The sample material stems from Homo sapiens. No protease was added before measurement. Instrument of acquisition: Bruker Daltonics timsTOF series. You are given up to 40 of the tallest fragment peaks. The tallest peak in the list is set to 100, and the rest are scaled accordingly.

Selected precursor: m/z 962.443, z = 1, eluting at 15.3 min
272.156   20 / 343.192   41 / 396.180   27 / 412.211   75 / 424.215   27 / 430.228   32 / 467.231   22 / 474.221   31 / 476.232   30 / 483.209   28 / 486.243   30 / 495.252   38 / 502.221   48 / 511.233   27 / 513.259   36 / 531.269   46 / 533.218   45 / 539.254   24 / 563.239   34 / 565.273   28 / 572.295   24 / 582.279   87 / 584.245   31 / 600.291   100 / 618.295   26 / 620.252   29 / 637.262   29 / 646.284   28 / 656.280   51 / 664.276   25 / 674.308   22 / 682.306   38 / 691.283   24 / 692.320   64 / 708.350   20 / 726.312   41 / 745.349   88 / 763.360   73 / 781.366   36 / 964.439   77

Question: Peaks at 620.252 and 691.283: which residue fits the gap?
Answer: With a residue mass of 71.037, alanine (A) matches the gap of 71.031.

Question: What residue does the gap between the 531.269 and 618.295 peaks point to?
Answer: The residue mass of serine (S) is 87.032, which matches the gap of 87.026.

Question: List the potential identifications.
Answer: {"VTAASTSYY": 0.98}

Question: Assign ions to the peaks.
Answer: y4 at 533.218 | y5 at 620.252 | y6 at 691.283 | b3 at 272.156 | b4 at 343.192 | b5 at 430.228 | b6 at 531.269 | b7 at 618.295 | b8 at 781.366 | b5-H2O at 412.211 | b6-H2O at 513.259 | b7-H2O at 600.291 | b8-H2O at 763.360